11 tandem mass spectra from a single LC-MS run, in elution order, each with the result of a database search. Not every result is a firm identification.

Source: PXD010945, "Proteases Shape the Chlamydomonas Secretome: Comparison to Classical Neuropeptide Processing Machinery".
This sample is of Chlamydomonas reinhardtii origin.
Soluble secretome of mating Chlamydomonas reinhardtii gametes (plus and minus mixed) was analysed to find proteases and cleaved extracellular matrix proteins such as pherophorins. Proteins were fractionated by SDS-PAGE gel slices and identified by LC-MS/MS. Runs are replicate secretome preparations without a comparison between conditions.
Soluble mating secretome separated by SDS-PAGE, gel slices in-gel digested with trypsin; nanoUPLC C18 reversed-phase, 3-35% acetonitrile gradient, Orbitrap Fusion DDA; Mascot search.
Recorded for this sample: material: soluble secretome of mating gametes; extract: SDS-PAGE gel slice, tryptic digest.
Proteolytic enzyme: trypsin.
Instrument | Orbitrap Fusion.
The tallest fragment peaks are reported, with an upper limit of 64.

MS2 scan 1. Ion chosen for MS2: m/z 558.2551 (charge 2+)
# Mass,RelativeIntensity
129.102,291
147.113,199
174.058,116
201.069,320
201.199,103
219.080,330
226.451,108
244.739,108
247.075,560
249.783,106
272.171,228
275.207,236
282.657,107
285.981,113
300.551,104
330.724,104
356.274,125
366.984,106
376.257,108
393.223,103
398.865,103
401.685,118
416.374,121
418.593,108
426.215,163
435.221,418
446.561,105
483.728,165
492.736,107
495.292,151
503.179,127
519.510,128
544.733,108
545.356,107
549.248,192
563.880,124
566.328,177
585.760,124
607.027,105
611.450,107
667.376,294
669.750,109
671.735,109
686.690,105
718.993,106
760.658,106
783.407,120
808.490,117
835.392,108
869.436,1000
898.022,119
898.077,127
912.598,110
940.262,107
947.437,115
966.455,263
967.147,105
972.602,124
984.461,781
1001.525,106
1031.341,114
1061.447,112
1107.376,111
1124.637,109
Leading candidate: MDSDTAGYKK
Estimated confidence: 99%
Peak annotations: 869.436 y8 | 984.461 y9 | 247.075 b2 | 435.221 y8++ | 219.080 a2 | 667.376 y6 | 129.102 y1-H2O | 966.455 y9-H2O | 275.207 y2 | 147.113 y1 | 549.248 p-H2O++ | 566.328 y5 | 483.728 y9-H2O++ | 426.215 y8-H2O++ | 495.292 y4 | 492.736 y9++

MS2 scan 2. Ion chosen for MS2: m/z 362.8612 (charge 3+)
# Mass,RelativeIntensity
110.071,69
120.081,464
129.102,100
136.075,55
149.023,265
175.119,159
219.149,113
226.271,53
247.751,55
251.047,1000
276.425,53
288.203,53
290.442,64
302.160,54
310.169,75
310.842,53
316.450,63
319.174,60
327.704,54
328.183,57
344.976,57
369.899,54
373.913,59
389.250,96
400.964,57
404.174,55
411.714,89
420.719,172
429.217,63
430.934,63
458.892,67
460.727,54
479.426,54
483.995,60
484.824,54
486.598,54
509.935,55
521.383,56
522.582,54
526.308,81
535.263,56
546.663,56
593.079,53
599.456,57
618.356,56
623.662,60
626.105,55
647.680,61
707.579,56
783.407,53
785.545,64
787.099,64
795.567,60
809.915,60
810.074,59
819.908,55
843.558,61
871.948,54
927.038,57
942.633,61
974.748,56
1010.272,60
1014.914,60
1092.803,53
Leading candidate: FVGGAEHTLR
Estimated confidence: 99%
Peak annotations: 120.081 imm(F) | 420.719 y8++ | 175.119 y1 | 219.149 a2 | 389.250 y3 | 411.714 y8-H2O++ | 526.308 y4 | 110.071 imm(H) | 319.174 y5-H2O++ | 288.203 y2 | 783.407 y7

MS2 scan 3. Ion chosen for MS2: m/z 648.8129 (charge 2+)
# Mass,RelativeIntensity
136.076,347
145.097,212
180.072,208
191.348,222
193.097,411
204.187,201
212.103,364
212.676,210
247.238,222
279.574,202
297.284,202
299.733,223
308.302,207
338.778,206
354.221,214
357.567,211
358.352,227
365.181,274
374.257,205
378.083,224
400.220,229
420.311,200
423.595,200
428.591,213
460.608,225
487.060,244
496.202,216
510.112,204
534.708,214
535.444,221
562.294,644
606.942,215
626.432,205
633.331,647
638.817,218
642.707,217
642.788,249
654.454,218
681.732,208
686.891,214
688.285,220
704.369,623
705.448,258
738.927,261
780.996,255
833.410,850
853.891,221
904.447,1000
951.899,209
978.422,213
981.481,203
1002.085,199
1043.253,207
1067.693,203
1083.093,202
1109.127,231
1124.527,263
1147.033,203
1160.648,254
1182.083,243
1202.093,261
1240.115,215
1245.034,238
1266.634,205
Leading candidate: ATGYAEAAAAASSR
Estimated confidence: 90%
Peak annotations: 904.447 y10 | 833.410 y9 | 633.331 y7 | 562.294 y6 | 704.369 y8 | 212.103 b3-H2O | 136.076 imm(Y) | 1124.527 y12 | 145.097 a2

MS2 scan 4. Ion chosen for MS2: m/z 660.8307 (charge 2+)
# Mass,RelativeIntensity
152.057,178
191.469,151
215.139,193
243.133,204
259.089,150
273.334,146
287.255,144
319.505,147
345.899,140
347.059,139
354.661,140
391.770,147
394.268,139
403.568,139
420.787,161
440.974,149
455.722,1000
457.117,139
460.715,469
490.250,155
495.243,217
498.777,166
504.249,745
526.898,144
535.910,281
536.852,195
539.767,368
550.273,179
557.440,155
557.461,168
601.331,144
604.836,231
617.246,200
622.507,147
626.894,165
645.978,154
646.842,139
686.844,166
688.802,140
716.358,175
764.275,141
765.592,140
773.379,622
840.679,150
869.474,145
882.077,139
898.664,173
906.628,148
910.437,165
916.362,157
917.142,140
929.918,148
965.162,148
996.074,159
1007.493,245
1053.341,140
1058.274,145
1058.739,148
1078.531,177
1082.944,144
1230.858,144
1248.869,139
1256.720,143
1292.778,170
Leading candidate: LEAPHGDELPSR
Estimated confidence: 99%
Peak annotations: 455.722 y8++ | 504.249 y9++ | 773.379 y7 | 539.767 y10++ | 1007.493 y9 | 495.243 y9-H2O++ | 243.133 b2 | 215.139 a2 | 1078.531 y10 | 716.358 y6 | 910.437 y8 | 601.331 y5

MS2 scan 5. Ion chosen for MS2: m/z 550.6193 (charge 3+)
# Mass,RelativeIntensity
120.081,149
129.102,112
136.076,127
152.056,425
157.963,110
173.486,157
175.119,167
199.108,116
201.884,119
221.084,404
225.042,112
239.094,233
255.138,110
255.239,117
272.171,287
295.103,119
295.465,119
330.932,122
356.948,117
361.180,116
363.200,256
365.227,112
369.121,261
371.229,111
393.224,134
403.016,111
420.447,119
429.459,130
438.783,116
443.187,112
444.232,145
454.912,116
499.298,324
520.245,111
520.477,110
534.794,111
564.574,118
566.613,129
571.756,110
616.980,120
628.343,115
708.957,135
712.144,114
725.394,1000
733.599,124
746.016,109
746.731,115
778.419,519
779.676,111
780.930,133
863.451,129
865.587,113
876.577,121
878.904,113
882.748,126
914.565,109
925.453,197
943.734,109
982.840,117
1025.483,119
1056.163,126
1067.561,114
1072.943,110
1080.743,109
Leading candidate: GVVHITGGGM(ox)PENIPR
Estimated confidence: 90%
Peak annotations: 725.394 y6 | 778.419 b9 | 499.298 y4 | 272.171 y2 | 363.200 y6++ | 925.453 b10 | 175.119 y1 | 393.224 b4 | 1025.483 y10-H2O | 628.343 y5 | 365.227 a4 | 129.102 a2

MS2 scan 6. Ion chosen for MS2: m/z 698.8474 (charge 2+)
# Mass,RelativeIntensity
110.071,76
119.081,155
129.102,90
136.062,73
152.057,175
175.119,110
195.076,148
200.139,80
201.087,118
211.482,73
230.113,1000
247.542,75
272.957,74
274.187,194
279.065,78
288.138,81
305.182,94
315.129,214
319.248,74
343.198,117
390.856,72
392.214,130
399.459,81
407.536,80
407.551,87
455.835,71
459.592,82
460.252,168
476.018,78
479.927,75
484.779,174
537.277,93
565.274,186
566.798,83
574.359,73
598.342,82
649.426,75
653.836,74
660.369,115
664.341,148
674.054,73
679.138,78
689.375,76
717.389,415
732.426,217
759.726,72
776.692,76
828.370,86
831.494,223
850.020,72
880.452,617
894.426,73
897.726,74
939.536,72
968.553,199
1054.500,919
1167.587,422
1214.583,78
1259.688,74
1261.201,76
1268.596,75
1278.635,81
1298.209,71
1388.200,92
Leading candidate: no peptide assigned

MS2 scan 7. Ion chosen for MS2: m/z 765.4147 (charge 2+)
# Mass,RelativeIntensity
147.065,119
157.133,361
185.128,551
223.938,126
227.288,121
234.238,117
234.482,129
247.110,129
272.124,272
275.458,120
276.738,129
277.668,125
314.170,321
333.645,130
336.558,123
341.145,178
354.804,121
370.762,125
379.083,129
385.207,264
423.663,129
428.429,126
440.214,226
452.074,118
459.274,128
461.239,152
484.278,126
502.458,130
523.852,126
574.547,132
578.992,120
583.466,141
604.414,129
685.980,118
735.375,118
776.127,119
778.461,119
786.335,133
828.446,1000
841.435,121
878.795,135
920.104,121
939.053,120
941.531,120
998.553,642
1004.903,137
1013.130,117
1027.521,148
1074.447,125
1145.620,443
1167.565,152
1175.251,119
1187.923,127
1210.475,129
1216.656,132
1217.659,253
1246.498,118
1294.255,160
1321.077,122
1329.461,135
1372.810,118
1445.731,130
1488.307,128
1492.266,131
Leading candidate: LAEAFGLPENVIEK
Estimated confidence: 90%
Peak annotations: 828.446 y7 | 998.553 y9 | 185.128 b2 | 1145.620 y10 | 157.133 a2 | 314.170 b3 | 272.124 internal-AEA | 385.207 b4 | 440.214 internal-PENV | 341.145 internal-PEN | 1216.656 y11 | 941.531 y8

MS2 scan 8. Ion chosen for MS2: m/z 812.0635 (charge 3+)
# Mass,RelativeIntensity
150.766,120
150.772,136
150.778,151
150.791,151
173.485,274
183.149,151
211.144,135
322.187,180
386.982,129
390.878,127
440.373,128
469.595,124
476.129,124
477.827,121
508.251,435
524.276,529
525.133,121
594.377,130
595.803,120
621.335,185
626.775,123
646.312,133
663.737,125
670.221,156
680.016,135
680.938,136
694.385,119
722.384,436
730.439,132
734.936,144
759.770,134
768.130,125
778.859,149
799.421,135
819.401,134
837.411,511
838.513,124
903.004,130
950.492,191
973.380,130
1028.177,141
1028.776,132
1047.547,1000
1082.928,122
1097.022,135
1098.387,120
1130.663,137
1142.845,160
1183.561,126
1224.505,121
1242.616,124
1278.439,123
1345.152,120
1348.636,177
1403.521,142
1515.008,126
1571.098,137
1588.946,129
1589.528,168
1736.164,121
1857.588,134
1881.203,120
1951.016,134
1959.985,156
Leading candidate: VTTINQATGEAGDEPLDTLGEFR
Estimated confidence: 90%
Peak annotations: 1047.547 y9 | 524.276 y9++ | 837.411 y7 | 722.384 y6 | 508.251 y4 | 950.492 y8 | 621.335 y5 | 322.187 y2 | 1348.636 y12 | 819.401 y7-H2O | 646.312 y11++

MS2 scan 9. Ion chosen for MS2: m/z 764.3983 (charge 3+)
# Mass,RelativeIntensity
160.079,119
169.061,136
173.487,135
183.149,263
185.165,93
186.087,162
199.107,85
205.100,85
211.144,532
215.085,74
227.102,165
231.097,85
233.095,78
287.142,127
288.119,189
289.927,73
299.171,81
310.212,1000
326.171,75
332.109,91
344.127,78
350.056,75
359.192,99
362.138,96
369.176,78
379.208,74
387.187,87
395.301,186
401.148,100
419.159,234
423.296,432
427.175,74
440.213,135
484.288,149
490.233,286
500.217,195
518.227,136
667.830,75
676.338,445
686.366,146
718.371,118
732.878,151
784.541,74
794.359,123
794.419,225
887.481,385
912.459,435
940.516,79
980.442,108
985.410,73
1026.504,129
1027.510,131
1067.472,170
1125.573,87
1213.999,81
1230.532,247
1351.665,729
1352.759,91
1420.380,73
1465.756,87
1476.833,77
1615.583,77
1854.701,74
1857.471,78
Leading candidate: MTEGVPLVIPEVNPEAMSHIK
Estimated confidence: 99%
Peak annotations: 310.212 internal-VPL | 1351.665 y12 | 676.338 y12++ | 912.459 y8 | 423.296 internal-PLVI | 887.481 y16++ | 490.233 a5 | 419.159 b4 | 500.217 b5-H2O | 288.119 internal-TEG | 732.878 y13++ | 484.288 y4 | 686.366 y6 | 518.227 b5 | 440.213 internal-PEVN | 1027.510 y9 13C | 1026.504 y9 | 401.148 b4-H2O | 362.138 b3 | 387.187 internal-TEGV | 1125.573 y10 | 205.100 a2 | 940.516 b9 | 344.127 b3-H2O | 233.095 b2 | 326.171 internal-PEV | 667.830 y12-NH3++ | 427.175 internal-AMSH | 215.085 b2-H2O

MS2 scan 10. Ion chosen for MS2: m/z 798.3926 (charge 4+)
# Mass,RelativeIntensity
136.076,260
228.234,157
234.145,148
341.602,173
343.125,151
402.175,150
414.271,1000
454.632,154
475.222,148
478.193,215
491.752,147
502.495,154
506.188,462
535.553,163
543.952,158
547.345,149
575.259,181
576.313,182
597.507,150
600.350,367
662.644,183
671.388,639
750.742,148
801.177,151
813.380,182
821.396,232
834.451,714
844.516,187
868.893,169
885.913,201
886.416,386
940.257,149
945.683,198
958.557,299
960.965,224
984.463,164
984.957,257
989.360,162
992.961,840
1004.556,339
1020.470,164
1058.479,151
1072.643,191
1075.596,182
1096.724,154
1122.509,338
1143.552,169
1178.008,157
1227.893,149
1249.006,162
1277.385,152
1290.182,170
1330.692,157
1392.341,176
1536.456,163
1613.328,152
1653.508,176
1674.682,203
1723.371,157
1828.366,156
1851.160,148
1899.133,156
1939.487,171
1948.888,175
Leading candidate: M(ox)KNNAIVGNIGHFDNEVDMAGLYAWPGIK
Estimated confidence: 90%
Peak annotations: 414.271 y4 | 992.961 b18++ | 834.451 y7 | 671.388 y6 | 506.188 internal-FDNE | 886.416 b16++ 13C | 600.350 y5 | 1004.556 y9 | 1122.509 b21++ | 136.076 imm(Y) | 821.396 b15++ | 885.913 b16++ | 1075.596 y10 | 575.259 b5 | 1058.479 b19++

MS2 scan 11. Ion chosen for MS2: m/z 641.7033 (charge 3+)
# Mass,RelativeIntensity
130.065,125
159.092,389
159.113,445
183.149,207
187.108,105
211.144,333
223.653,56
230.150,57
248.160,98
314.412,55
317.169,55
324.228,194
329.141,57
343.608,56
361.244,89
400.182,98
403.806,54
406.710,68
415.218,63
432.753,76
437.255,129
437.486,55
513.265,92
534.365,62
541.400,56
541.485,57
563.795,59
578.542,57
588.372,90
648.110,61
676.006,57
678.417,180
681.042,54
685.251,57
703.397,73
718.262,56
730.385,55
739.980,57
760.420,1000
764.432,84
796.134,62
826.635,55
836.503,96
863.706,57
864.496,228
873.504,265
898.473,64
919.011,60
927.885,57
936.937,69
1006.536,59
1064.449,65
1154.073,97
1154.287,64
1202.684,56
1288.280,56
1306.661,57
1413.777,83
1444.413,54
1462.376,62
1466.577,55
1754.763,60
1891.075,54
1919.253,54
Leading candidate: SVPILPISGWLGDNLITK
Estimated confidence: 90%
Peak annotations: 760.420 y7 | 159.113 a2 | 159.092 imm(W) | 211.144 internal-PI | 873.504 y8 | 183.149 internal-PI-CO | 324.228 internal-PIL | 437.255 y8++ | 187.108 b2 | 248.160 y2 | 400.182 internal-LGDN | 588.372 y5 | 361.244 y3 | 1413.777 y13 | 703.397 y6 | 534.365 internal-PILPI | 230.150 y2-H2O | 1202.684 b12-H2O